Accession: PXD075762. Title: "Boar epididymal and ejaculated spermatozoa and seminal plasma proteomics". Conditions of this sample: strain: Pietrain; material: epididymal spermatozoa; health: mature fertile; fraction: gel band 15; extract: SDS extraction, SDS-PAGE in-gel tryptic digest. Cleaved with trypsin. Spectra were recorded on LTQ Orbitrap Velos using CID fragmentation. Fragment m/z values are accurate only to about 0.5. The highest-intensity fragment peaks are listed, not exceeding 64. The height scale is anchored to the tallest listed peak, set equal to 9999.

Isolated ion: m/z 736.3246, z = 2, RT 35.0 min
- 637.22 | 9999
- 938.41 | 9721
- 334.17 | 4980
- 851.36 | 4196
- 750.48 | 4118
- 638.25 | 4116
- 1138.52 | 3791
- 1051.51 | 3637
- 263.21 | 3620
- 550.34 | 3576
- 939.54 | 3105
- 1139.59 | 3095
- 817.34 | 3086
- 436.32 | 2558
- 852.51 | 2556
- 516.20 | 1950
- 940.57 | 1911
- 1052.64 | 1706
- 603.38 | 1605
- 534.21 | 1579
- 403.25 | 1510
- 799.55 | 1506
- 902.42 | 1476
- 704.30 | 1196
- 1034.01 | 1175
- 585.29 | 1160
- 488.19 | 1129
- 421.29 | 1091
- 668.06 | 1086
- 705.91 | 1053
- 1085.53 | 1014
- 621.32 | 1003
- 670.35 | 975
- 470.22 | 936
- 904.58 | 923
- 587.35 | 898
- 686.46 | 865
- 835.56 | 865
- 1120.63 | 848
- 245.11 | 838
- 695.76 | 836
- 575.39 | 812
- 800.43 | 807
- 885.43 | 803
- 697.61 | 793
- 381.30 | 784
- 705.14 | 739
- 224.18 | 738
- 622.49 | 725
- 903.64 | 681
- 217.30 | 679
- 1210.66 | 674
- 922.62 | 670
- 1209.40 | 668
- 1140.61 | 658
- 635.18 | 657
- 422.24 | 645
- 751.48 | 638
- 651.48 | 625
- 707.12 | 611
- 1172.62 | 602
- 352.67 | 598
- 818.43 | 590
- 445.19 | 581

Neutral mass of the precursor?
The expression (m/z − 1.00728) × 2 evaluates to 1470.635 Da.

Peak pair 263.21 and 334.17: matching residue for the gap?
The interval measures 70.96 and matches alanine (A), residue mass 71.04.

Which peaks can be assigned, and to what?
mz,ion
436.32,y3+ +C[Carbamidomethyl]EK
550.34,y4+ +N
637.22,y5+ +S
750.48,y6+ +L
851.36,y7+ +T
938.41,y8+ +S
1051.51,y9+ +L
1138.52,y10+ +S
263.21,b2+ +M[Oxidation]D
334.17,b3+ +A
421.29,b4+ +S
534.21,b5+ +L
621.32,b6+ +S
922.62,b9+ +TLS
1120.63,y10-H2O+
245.11,b2-H2O+
403.25,b4-H2O+
516.20,b5-H2O+
704.30,b7-H2O+
817.34,b8-H2O+
638.25,y5+ iso1
751.48,y6+ iso1
818.43,b8-H2O+ iso1
852.51,y7+ iso1
939.54,y8+ iso1
1052.64,y9+ iso1
1139.59,y10+ iso1

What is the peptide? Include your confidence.
M[Oxidation]DASLSTLSNC[Carbamidomethyl]EK, 99%